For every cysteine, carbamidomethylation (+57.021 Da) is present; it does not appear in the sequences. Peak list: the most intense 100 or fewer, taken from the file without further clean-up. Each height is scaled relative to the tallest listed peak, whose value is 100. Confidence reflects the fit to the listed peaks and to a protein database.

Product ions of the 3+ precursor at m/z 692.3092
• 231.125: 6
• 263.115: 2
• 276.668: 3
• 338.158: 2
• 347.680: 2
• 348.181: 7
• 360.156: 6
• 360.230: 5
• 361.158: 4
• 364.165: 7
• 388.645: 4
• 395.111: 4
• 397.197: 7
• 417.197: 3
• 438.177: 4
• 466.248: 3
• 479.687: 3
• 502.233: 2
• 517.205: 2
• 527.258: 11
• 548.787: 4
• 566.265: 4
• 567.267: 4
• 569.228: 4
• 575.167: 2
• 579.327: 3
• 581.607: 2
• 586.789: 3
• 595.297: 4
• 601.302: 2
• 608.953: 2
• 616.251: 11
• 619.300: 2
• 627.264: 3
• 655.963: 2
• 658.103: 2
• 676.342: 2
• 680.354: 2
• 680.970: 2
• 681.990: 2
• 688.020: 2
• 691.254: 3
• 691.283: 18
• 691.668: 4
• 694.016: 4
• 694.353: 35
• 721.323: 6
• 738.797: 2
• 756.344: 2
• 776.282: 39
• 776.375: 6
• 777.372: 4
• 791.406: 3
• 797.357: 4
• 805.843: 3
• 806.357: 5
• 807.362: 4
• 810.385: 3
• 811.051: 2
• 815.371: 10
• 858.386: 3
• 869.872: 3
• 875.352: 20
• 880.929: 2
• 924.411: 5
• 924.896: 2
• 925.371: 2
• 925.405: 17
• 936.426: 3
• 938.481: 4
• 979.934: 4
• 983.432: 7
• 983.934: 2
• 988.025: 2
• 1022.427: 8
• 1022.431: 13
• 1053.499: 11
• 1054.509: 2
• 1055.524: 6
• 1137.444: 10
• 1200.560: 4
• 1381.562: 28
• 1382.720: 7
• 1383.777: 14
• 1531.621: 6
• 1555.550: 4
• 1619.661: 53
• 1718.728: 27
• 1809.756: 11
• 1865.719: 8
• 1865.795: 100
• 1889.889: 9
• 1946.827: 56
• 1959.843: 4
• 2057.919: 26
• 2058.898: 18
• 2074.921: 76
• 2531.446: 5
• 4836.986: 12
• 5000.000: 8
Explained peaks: 2074.921 -> precursor, 1946.827 -> y16, 776.282 -> y6, 694.353 -> b6, 1381.562 -> y11, 875.352 -> y7, 1053.499 -> b9, 527.258 -> b9++, 616.251 -> y5, 1809.756 -> y15, 1137.444 -> y9, 1022.427 -> y8, 364.165 -> y3, 360.156 -> int DPF, 721.323 -> b12-H2O++, 438.177 -> y7++, 569.228 -> y9++, 938.481 -> b8, 388.645 -> y6++, 1200.560 -> b10, 466.248 -> b4, 869.872 -> y14++, 791.406 -> b7, 579.327 -> b5, 347.680 -> b6++, 1054.509 -> b9 13C, 676.342 -> b6-H2O
Leading candidate: KHAELDPFDFVCDHCGK (firm)
Elemental formula: C90H131N25O28S2
Bond coverage: 13 of 16
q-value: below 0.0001
Precursor neutral mass: 2073.906 Da

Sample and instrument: The sample comes from Adineta vaga. The sample: material: whole animal soluble protein extract. The enzyme used for digestion was trypsin. The instrument used was timsTOF Pro.